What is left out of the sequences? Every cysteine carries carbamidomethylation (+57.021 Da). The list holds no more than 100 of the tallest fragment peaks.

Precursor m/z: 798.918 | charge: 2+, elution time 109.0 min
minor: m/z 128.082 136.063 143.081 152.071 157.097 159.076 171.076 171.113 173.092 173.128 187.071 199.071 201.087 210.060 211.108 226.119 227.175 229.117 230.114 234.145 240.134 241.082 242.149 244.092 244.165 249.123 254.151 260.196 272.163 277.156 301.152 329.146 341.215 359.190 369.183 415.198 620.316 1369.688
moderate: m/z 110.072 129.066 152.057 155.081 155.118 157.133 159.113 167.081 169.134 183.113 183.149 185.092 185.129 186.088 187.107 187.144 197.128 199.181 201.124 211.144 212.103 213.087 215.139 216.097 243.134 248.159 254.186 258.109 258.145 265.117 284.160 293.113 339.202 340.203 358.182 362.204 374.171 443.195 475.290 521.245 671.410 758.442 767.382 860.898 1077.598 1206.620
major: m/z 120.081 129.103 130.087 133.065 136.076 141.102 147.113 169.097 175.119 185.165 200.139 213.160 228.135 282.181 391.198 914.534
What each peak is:
y1 147.113
y2 248.159
y3 362.204
y4 475.290
y6 671.410
y7 758.442
y9 914.534
y10 1077.598
y12 1369.688
b2 228.135
b3 391.198
y1-H2O 129.103
y1-NH3 130.087
b2-NH3 211.108
b3-NH3 374.171
a2 200.139
int. VSP 284.160
immonium Y 136.076
Candidates, best first:
  NLYEYGVSPVINTK (99%)
Modified residues: none
Intensity explained: 32%
Protein's organism: Caenorhabditis elegans
Observed mass: 1595.821 Da
Order not fixed by the main ion series: N1-L2, G6-V7, P9-V10

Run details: Organisms in this study: Caenorhabditis elegans and Homo sapiens. Protease: trypsin. Instrument: Q Exactive HF, HCD.